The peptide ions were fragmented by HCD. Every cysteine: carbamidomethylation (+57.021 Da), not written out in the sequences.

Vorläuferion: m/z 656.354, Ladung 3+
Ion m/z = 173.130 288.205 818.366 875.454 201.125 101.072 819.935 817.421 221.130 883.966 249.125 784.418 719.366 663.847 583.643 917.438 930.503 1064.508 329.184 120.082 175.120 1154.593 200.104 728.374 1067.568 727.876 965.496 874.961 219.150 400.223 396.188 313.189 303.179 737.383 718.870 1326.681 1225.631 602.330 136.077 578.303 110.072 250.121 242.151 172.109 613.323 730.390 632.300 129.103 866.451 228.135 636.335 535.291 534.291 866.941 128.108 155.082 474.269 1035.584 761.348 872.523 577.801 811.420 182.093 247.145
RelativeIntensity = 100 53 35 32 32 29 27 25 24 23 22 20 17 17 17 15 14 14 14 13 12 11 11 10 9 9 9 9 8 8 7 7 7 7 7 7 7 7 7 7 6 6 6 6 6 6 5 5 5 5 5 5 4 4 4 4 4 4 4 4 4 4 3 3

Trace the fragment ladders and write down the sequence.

Precursor record: m/z 656.354 | charge 3+ | neutral mass 1966.040 Da.

Reading from the C-terminal end, the y series starts at water plus a proton (19.018):
y1 175.120: +156.102 = R
y2 288.205: +113.085 = L/I
y? 474.269: +186.064 = a gap, perhaps W, or A + D, or E + G
y? 602.330: +128.061 = Q
y? 730.390: +128.060 = Q
y? 817.421: +87.031 = S
y? 930.503: +113.082 = L/I
y? 1067.568: +137.065 = H
y? 1154.593: +87.025 = S
y? 1225.631: +71.038 = A
y? 1326.681: +101.050 = T
Mass difference, last y ion to MH+: 640.37 = a stretch that the mass alone does not identify

b ions: N-terminus first, starting mass one proton (1.007):
b2 201.125: +200.118 = a gap, perhaps L/I + S, or T + V
b3 329.184: +128.059 = Q
b4 400.223: +71.039 = A

Joining the ladders at b 400.223 and y 1326.681: 241.15 = a gap, perhaps L/I + Q

That gives [200.118]QA[241.15]TASHLSQQ[186.064]LR; these steps do not settle the rest. Read L as L or I.

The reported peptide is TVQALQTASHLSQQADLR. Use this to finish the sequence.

The gap of 200.118 is TV, calculated 200.116.
The gap of 241.15 is LQ, calculated 241.143.
The gap of 186.064 is AD, calculated 186.064.
The peptide's calculated mass is 1966.023 Da.

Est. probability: 99%
Identified fragments:
immonium Q: 101.072
immonium H: 110.072
internal-QA-CO: 172.109
a2: 173.130
y1: 175.120
internal-QA: 200.104
b2: 201.125
internal-VQ: 228.135
internal-LQ: 242.151
y2: 288.205
internal-QAL: 313.189
b3: 329.184
b4: 400.223
y4: 474.269
y9 2+: 534.291
y10 2+: 577.801
y5: 602.330
y11 2+: 613.323
y12 2+: 663.847
y13-H2O 2+: 718.870
y13-NH3 2+: 719.366
y13 2+: 727.876
y13 2+ iso1: 728.374
y6: 730.390
y14 2+: 784.418
y15-NH3 2+: 811.420
y7: 817.421
y15 2+: 819.935
y16-H2O 2+: 874.961
y16-NH3 2+: 875.454
y16 2+: 883.966
y8: 930.503
y9: 1067.568
y10: 1154.593
y11: 1225.631
y12: 1326.681